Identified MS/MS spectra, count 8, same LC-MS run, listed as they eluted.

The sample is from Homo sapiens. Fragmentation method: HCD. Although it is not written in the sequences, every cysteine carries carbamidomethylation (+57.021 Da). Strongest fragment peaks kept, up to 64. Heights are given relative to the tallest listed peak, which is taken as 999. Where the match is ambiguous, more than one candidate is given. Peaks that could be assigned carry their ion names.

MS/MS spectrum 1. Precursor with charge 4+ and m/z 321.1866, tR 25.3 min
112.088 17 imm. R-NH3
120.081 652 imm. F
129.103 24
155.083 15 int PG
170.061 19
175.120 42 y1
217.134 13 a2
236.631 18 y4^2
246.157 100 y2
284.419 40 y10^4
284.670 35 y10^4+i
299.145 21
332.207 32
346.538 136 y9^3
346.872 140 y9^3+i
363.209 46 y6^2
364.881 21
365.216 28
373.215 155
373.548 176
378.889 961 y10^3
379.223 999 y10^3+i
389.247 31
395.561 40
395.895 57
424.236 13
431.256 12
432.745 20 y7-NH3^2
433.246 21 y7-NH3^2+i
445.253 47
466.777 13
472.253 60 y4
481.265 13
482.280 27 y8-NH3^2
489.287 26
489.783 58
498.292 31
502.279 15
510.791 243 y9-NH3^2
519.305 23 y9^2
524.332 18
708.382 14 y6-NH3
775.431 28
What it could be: {"FPGVRPRPEAR": "near certain, 99%"}
Mods: none; Formula: C57H92N20O14; Precursor error: +5.5 ppm; Share of listed intensity explained: 81%; Bonds covered: 6 of 10; Taxon: Homo sapiens

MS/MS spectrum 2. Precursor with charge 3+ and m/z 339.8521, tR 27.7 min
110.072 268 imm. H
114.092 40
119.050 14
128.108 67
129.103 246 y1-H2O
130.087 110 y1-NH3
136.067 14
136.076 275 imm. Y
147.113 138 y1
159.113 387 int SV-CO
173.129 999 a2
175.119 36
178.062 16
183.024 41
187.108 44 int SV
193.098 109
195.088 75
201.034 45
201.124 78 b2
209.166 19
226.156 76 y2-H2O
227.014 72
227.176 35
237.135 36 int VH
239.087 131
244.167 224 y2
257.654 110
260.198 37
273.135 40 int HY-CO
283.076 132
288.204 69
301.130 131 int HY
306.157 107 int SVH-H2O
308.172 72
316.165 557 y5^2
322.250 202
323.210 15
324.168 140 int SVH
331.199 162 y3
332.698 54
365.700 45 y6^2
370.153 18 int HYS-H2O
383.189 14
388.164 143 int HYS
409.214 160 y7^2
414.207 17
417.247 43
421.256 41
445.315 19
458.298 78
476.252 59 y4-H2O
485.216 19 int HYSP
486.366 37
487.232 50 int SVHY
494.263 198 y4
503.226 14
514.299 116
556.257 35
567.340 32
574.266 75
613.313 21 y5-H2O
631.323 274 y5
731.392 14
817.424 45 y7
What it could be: {"SLSVHYSPK": "near certain, 99%"}
Mods: none; Formula: C46H72N12O14; Precursor error: +5.3 ppm; Share of listed intensity explained: 72%; Bonds covered: 7 of 8; Taxon: Homo sapiens

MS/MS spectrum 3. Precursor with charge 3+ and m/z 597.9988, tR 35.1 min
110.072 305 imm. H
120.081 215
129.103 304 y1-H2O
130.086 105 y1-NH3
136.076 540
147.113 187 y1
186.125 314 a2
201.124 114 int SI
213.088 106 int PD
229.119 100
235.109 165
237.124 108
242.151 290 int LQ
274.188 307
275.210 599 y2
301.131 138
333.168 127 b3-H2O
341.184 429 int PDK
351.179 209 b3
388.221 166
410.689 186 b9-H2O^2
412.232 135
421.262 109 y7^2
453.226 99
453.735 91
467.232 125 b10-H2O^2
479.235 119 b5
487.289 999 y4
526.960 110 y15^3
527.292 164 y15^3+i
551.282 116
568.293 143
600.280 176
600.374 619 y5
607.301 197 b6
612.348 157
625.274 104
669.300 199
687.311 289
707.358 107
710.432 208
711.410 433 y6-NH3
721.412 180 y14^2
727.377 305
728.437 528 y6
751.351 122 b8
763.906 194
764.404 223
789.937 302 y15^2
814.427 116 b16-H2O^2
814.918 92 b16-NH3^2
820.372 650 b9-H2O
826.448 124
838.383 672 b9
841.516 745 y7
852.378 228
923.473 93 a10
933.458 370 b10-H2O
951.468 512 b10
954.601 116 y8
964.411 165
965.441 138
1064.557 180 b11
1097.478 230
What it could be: {"NVHGAQSGSILQLPDKK": "near certain, 99%"}
Mods: none; Formula: C77H130N24O25; Precursor error: +6.0 ppm; Share of listed intensity explained: 68%; Bonds covered: 12 of 16; Taxon: Homo sapiens

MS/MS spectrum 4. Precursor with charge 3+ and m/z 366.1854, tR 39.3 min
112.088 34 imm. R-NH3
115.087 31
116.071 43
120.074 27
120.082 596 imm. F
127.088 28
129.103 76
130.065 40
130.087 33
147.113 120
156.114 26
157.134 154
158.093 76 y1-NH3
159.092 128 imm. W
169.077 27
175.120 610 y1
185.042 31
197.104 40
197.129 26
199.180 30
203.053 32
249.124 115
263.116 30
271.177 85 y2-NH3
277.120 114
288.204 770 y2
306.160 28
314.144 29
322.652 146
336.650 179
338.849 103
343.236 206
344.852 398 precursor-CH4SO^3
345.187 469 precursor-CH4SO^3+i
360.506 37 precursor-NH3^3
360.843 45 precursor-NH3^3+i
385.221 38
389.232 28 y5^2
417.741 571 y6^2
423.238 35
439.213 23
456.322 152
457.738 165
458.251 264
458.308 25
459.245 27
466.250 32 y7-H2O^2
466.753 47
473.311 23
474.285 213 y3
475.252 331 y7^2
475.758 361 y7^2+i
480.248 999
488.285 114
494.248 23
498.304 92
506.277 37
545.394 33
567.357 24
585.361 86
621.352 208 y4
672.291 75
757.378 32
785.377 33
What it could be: {"M[Oxidation]DGRFWIR": "near certain, 99%"}
Mods: oxidation on M1; Formula: C49H73N15O12S; Precursor error: +5.4 ppm; Share of listed intensity explained: 55%; Bonds covered: 7 of 7; Taxon: Homo sapiens

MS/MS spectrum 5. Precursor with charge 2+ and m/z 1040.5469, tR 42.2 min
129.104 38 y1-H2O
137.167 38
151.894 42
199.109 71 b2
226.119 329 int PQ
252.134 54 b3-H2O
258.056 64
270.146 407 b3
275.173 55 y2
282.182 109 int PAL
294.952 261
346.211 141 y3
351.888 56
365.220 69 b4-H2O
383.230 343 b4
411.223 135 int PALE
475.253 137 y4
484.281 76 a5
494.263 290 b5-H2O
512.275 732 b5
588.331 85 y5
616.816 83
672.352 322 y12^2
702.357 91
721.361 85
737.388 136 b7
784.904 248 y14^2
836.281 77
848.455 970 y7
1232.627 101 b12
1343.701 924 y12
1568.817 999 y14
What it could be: {"TPALEPQPQGNVPYLEAQK": "near certain, 99%"}
Mods: none; Formula: C93H146N24O30; Precursor error: +7.5 ppm; Share of listed intensity explained: 89%; Bonds covered: 10 of 18; Taxon: Homo sapiens

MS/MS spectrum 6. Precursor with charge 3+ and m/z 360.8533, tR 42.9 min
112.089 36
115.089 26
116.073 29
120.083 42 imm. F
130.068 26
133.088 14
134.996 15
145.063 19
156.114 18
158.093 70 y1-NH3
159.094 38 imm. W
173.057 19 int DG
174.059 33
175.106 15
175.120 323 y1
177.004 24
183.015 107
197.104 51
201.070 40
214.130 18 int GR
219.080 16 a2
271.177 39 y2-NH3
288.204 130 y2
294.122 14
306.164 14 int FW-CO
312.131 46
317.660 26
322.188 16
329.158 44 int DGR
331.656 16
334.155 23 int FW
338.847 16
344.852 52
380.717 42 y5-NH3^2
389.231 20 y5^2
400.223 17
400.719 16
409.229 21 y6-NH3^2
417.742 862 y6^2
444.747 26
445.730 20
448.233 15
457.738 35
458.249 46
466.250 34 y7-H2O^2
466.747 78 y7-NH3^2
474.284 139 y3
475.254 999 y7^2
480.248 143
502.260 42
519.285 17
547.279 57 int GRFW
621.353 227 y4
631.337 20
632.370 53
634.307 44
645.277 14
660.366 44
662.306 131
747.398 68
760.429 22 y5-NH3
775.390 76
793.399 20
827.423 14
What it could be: {"MDGRFWIR": "near certain, 99%"}
Mods: none; Formula: C49H73N15O11S; Precursor error: +4.3 ppm; Share of listed intensity explained: 69%; Bonds covered: 7 of 7; Taxon: Homo sapiens

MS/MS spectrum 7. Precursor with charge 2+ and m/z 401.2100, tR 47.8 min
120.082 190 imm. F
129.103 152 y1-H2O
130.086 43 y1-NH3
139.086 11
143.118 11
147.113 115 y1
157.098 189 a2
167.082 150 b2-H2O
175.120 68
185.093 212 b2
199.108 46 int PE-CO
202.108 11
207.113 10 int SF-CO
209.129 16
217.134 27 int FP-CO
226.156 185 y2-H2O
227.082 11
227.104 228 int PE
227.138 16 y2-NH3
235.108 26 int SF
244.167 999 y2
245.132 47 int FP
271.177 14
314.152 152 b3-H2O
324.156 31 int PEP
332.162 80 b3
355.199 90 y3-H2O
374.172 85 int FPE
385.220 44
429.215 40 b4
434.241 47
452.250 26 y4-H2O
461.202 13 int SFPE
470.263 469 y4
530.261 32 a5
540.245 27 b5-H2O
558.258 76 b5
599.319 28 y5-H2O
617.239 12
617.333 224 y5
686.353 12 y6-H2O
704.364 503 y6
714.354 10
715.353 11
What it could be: {"PSFPEPK": "very likely, 90%"}
Mods: none; Formula: C38H56N8O11; Precursor error: -1.8 ppm; Share of listed intensity explained: 94%; Bonds covered: 6 of 6; Taxon: Homo sapiens

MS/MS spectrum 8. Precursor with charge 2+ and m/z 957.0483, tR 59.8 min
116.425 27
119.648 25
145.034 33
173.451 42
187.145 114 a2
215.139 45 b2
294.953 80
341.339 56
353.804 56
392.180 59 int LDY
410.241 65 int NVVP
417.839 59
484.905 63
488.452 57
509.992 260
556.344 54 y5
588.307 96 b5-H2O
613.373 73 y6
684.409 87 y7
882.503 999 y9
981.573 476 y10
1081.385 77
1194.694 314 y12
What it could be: {"TILDYINVVPTAGPLAQK": "very likely, 90%"}
Mods: none; Formula: C88H145N21O26; Precursor error: +7.9 ppm; Share of listed intensity explained: 74%; Bonds covered: 7 of 17; Taxon: Homo sapiens